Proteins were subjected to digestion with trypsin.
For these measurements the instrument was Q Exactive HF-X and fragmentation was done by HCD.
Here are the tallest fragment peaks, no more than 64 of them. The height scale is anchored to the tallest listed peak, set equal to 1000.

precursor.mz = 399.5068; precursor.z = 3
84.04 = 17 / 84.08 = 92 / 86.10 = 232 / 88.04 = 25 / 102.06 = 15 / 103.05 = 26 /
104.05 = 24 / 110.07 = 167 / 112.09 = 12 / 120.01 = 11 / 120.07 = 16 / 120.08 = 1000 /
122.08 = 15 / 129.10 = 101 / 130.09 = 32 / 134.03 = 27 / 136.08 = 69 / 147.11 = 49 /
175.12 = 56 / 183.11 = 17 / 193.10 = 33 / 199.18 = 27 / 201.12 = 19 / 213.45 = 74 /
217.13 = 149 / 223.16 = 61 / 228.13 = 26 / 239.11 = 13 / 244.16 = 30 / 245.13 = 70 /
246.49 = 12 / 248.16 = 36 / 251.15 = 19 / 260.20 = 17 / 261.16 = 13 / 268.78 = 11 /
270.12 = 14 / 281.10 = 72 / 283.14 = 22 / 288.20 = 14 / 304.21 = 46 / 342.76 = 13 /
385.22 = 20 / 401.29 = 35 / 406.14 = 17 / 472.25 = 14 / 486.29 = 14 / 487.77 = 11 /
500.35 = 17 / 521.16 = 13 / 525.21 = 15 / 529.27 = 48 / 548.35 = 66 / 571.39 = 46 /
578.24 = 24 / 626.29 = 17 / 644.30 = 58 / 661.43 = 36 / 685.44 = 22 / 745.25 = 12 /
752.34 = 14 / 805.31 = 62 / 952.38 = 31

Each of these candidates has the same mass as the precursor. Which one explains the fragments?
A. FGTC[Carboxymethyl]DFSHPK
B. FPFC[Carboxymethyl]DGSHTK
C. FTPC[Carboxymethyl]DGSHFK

B, sequence FPFC[Carboxymethyl]DGSHTK.

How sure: secure
Annotation:
147.11,y1
248.16,y2
385.22,y3
472.25,y4
529.27,y5
644.30,y6
805.31,y7
952.38,y8
245.13,b2
129.10,y1-H2O
130.09,y1-NH3
626.29,y6-H2O
217.13,a2
239.11,internal-HT
406.14,internal-PFC[Carboxymethyl]
84.08,K-NH3 immonium
88.04,D immonium
110.07,H immonium
120.08,F immonium